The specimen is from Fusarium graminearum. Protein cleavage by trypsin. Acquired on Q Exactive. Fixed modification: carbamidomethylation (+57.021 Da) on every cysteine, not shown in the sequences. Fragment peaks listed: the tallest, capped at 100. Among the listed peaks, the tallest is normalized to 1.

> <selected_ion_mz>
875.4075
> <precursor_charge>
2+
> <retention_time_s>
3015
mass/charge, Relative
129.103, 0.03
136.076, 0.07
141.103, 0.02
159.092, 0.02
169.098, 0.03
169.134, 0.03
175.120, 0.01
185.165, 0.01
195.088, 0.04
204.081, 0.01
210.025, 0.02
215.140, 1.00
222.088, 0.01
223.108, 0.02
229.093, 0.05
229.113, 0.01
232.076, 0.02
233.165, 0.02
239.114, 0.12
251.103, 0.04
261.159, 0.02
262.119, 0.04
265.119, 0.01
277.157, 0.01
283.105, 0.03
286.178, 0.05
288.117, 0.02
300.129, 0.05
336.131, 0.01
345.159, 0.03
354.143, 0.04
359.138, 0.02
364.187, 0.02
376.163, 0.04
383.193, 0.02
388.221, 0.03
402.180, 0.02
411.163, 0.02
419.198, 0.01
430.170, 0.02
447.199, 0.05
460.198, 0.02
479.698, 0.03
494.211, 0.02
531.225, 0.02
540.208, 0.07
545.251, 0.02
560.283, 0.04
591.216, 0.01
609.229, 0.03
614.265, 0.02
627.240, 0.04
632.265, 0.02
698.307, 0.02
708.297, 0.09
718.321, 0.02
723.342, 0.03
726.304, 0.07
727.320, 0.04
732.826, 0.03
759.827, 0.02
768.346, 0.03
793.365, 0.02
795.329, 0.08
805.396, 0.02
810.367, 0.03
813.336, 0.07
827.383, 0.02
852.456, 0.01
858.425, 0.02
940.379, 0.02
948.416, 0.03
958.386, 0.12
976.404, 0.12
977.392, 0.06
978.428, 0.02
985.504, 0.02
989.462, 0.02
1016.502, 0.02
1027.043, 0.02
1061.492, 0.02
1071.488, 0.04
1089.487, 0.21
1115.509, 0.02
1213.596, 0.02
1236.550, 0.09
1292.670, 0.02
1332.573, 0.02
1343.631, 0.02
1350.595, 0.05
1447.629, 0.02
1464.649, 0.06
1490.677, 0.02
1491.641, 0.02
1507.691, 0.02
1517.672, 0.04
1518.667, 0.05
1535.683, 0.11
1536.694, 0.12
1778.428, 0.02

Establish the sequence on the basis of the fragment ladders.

Precursor at m/z 875.4075 and 2+, hence neutral mass 1748.800 Da.

Starting from a proton (1.007), the b series reads from the N-terminus:
b2 239.114: +238.107 = a mass that would fit H + T
b3 354.143: +115.029 = possibly D
b4 411.163: +57.020 = G
b5 540.208: +129.045 = E
b6 627.240: +87.032 = S
b7 726.304: +99.064 = V
b8 813.336: +87.032 = S
b9 976.404: +163.068 = Y
b10 1089.487: +113.083 = L/I
b11 1236.550: +147.063 = F
b12 1350.595: +114.045 = N
b13 1464.649: +114.054 = N
b14 1535.683: +71.034 = A
The whole peptide (MH+ - H2O) lies 196.11 above the last b ion, matching a mass that would fit P + V

Sequence with mass gaps: (238.107 Da)(115.029 Da)GESVSYLFNNA(196.11 Da). Each L may be isoleucine.

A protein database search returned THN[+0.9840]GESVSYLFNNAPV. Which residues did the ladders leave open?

238.107: TH, 238.107 by calculation
115.029: N[+0.9840], 115.027 by calculation
196.11: PV, 196.121 by calculation
Calculated mass 1748.801 Da; observed 1748.800 Da.

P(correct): 99%
Interpreted peaks:
* 215.140 = y2
* 286.178 = y3
* 239.114 = b2
* 354.143 = b3
* 411.163 = b4
* 540.208 = b5
* 627.240 = b6
* 726.304 = b7
* 813.336 = b8
* 976.404 = b9
* 1089.487 = b10
* 545.251 = b10++
* 1236.550 = b11
* 1350.595 = b12
* 1464.649 = b13
* 732.826 = b13++
* 1535.683 = b14
* 768.346 = b14++
* 383.193 = y4-NH3
* 336.131 = b3-H2O
* 609.229 = b6-H2O
* 708.297 = b7-H2O
* 795.329 = b8-H2O
* 958.386 = b9-H2O
* 479.698 = b9-H2O++
* 1071.488 = b10-H2O
* 1447.629 = b13-NH3
* 1517.672 = b14-H2O
* 1518.667 = b14-NH3
* 759.827 = b14-NH3++
* 948.416 = a9
* 1061.492 = a10
* 1507.691 = a14
* 141.103 = internal AP-CO
* 169.098 = internal AP
* 223.108 = internal SY-CO
* 229.093 = internal NN
* 233.165 = internal LF-CO
* 251.103 = internal SY
* 261.159 = internal LF
* 262.119 = internal FN
* 277.157 = internal YL
* 300.129 = internal NNA
* 364.187 = internal SYL
* 376.163 = internal FNN
* 447.199 = internal FNNA
* 136.076 = Y immonium
* 1536.694 = b14 isotope